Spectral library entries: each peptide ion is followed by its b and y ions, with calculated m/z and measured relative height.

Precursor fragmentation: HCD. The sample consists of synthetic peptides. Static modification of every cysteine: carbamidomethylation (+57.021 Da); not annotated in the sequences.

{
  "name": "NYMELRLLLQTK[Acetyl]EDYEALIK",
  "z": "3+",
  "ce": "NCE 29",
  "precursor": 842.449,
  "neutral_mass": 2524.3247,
  "mz": [147.113, 260.197, 278.114, 373.281, 404.195, 409.154, 444.318, 460.737, 517.279, 538.197, 573.361, 575.803, 626.327, 736.424, 807.382, 851.451, 920.466, 938.033, 980.494, 994.575, 1033.550, 1059.096, 1124.616, 1146.634, 1150.599, 1251.647, 1274.693, 1375.740, 1379.705],
  "RelativeIntensity": [30, 33, 53, 14, 6, 21, 19, 5, 5, 4, 16, 12, 20, 25, 12, 36, 30, 6, 91, 29, 57, 47, 100, 56, 29, 45, 26, 22, 20],
  "assignment": ["y1", "y2", "b2", "y3", "b6++", "b3", "y4", "b7++", "b8++", "b4", "y5", "y9++", "y10++", "y6", "b6", "y7", "b7", "y15++", "y8", "y16++", "b8", "y17++", "y18++", "b9", "y9", "y10", "b10", "b11", "y11"]
}

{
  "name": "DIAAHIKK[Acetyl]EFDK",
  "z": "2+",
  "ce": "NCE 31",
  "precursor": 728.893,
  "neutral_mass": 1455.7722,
  "mz": [147.113, 229.118, 262.140, 300.155, 371.193, 409.208, 508.251, 538.251, 543.801, 579.319, 598.327, 614.838, 621.336, 655.841, 671.380, 708.356, 749.430, 836.451, 949.535, 1048.579, 1086.594, 1157.631, 1195.647, 1228.668, 1310.674],
  "RelativeIntensity": [40, 69, 41, 76, 6, 29, 67, 21, 86, 48, 8, 100, 43, 35, 53, 35, 7, 99, 82, 23, 74, 28, 21, 24, 20],
  "assignment": ["y1", "b2", "y2", "b3", "b4", "y3", "b5", "y4", "y8++", "y9++", "b10++", "y10++", "b6", "b11++", "y11++", "y5", "b7", "y6", "y7", "b9", "y8", "y9", "b10", "y10", "b11"]
}

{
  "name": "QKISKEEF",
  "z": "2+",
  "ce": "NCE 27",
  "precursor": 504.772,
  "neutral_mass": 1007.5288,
  "mz": [166.086, 295.129, 370.245, 422.232, 440.742, 552.266, 639.298, 752.383],
  "RelativeIntensity": [79, 8, 11, 32, 10, 22, 73, 100],
  "assignment": ["y1", "y2", "b3", "b7++", "y7++", "y4", "y5", "y6"]
}

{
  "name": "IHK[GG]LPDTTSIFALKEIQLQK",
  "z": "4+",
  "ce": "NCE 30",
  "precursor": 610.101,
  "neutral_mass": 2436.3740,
  "mz": [147.113, 251.150, 275.171, 303.690, 352.216, 388.255, 409.730, 443.771, 444.275, 460.253, 493.288, 500.314, 510.777, 516.314, 535.832, 554.293, 606.372, 609.366, 610.835, 611.344, 629.398, 665.908, 709.424, 719.888, 758.441, 759.948, 775.437, 810.472, 818.452, 867.985, 886.536, 916.512, 919.500, 973.054, 999.620, 1070.657, 1217.725],
  "RelativeIntensity": [22, 51, 16, 13, 9, 11, 17, 11, 7, 12, 33, 9, 7, 12, 19, 8, 55, 86, 40, 49, 19, 33, 100, 6, 39, 62, 18, 61, 13, 27, 28, 67, 6, 7, 12, 12, 10],
  "assignment": ["y1", "b2", "y2", "b4++", "b5++", "y3", "b6++", "y7++", "y11+++", "b7++", "b3", "y8++", "b8++", "y4", "y9++", "b9++", "b4", "y10++", "b10++", "y16+++", "y5", "y11++", "y12++", "b12++", "y6", "y13++", "y19+++", "y14++", "b6", "y15++", "y7", "y16++", "b7", "y17++", "y8", "y9", "y10"]
}

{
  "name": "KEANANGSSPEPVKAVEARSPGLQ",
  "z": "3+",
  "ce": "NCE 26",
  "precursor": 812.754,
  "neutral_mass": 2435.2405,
  "mz": [147.076, 258.145, 260.160, 329.182, 414.235, 443.225, 501.267, 514.262, 543.247, 578.328, 591.773, 628.305, 641.307, 657.368, 676.388, 685.326, 705.355, 728.405, 740.873, 772.358, 789.436, 790.407, 832.952, 854.929, 857.448, 859.390, 876.468, 904.979, 956.516, 962.000, 968.498, 997.519, 1012.014, 1027.553, 1054.540, 1085.486, 1090.059, 1145.593, 1154.580, 1155.648, 1281.607, 1351.769],
  "RelativeIntensity": [46, 9, 7, 10, 25, 3, 16, 12, 6, 59, 18, 6, 7, 10, 84, 6, 7, 41, 53, 9, 22, 37, 16, 13, 59, 29, 7, 32, 59, 32, 10, 29, 10, 100, 18, 69, 49, 25, 26, 29, 26, 6],
  "assignment": ["y1", "b2", "y2", "b3", "y4", "b4", "y5", "b5", "b11++", "y11++", "b12++", "b6", "b13++", "y6", "y13++", "b7", "b14++", "y7", "b15++", "b8", "y15++", "b16++", "y16++", "b17++", "y8", "b9", "y17++", "y18++", "y9", "y19++", "b19++", "y20++", "b20++", "y10", "y21++", "b11", "y22++", "b23++", "y23++", "y11", "b13", "y13"]
}

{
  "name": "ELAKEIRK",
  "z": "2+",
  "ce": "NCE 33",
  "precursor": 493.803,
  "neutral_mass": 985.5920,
  "mz": [147.113, 243.134, 372.740, 429.282, 442.266, 744.473, 840.494, 857.557],
  "RelativeIntensity": [6, 10, 12, 7, 1, 100, 3, 2],
  "assignment": ["y1", "b2", "y6++", "y7++", "b4", "y6", "b7", "y7"]
}

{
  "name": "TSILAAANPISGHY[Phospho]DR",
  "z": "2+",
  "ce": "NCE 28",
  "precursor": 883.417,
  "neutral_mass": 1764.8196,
  "mz": [175.119, 290.146, 302.171, 415.255, 486.292, 512.716, 533.176, 557.329, 569.737, 605.256, 628.366, 640.775, 670.234, 676.293, 727.256, 732.835, 742.409, 789.377, 814.288, 927.372, 1024.425, 1138.468, 1209.505, 1280.542, 1351.579, 1464.663, 1591.715],
  "RelativeIntensity": [9, 1, 29, 13, 10, 6, 7, 15, 5, 4, 8, 10, 6, 12, 18, 13, 7, 6, 27, 9, 100, 39, 40, 38, 25, 7, 1],
  "assignment": ["y1", "y2", "b3", "b4", "b5", "y8++", "y3", "b6", "y9++", "y10++", "b7", "y11++", "y4", "y12++", "y5", "y13++", "b8", "y14++", "y6", "y7", "y8", "y9", "y10", "y11", "y12", "y13", "b15"]
}

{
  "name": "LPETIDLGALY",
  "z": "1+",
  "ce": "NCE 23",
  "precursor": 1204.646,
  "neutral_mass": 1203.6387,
  "mz": [423.224, 441.234, 536.308, 554.318, 651.335, 669.345, 764.419, 782.429, 839.451, 865.467, 910.488, 1023.572, 1091.562],
  "RelativeIntensity": [2, 4, 5, 8, 6, 17, 8, 18, 8, 2, 49, 100, 3],
  "assignment": ["y4", "b4", "y5", "b5", "y6", "b6", "y7", "b7", "b8", "y8", "b9", "b10", "y10"]
}

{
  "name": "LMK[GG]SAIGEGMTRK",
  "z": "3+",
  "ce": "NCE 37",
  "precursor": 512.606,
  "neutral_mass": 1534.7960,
  "mz": [147.113, 245.132, 296.665, 303.214, 323.173, 361.187, 389.697, 404.262, 487.270, 525.274, 535.302, 574.302, 592.324, 645.339, 646.343, 711.863, 721.366, 758.423, 778.388, 891.472, 962.509, 1049.541],
  "RelativeIntensity": [49, 6, 12, 4, 4, 3, 9, 19, 11, 6, 10, 5, 85, 18, 12, 6, 20, 3, 100, 16, 15, 20],
  "assignment": ["y1", "b2", "y5++", "y2", "b5++", "y6++", "y7++", "y3", "b3", "y10++", "y4", "b4", "y5", "b5", "y11++", "y12++", "y6", "b6", "y7", "y8", "y9", "y10"]
}

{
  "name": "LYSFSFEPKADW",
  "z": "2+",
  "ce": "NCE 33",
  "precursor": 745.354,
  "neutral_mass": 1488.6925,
  "mz": [205.097, 277.155, 320.124, 364.187, 391.161, 519.256, 598.287, 616.309, 745.352, 874.398, 892.420, 979.452, 1126.520, 1213.552, 1285.610, 1376.616],
  "RelativeIntensity": [13, 42, 6, 18, 1, 8, 7, 100, 9, 1, 8, 15, 6, 17, 2, 2],
  "assignment": ["y1", "b2", "y2", "b3", "y3", "y4", "b5", "y5", "y6", "b7", "y7", "y8", "y9", "y10", "b11", "y11"]
}

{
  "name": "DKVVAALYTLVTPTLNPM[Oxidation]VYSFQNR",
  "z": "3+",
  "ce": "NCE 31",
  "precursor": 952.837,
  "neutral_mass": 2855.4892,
  "mz": [175.119, 244.129, 289.162, 343.198, 417.220, 442.266, 481.271, 513.303, 530.748, 564.289, 579.274, 584.340, 636.296, 651.321, 697.424, 791.888, 814.384, 842.412, 860.488, 913.453, 961.535, 1060.488, 1074.619, 1157.541, 1172.604, 1173.688, 1271.584, 1274.735, 1582.768],
  "RelativeIntensity": [17, 12, 7, 14, 14, 14, 6, 11, 4, 24, 100, 18, 5, 53, 33, 20, 85, 11, 19, 67, 27, 10, 36, 95, 5, 29, 33, 26, 10],
  "assignment": ["y1", "b2", "y2", "b3", "y3", "b4", "b9++", "b5", "y8++", "y4", "y9++", "b6", "y10++", "y5", "b7", "y13++", "y6", "y14++", "b8", "y7", "b9", "y8", "b10", "y9", "y20++", "b11", "y10", "b12", "y13"]
}

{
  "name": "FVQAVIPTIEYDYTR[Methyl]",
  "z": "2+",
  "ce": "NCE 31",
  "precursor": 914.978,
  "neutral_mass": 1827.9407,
  "mz": [189.135, 247.144, 375.203, 446.240, 453.246, 545.308, 586.285, 658.392, 731.336, 860.378, 973.463, 1074.510, 1171.563, 1284.647, 1383.715, 1454.753],
  "RelativeIntensity": [2, 4, 16, 28, 7, 15, 3, 2, 3, 3, 1, 3, 100, 33, 11, 8],
  "assignment": ["y1", "b2", "b3", "b4", "y3", "b5", "y9++", "b6", "y5", "y6", "y7", "y8", "y9", "y10", "y11", "y12"]
}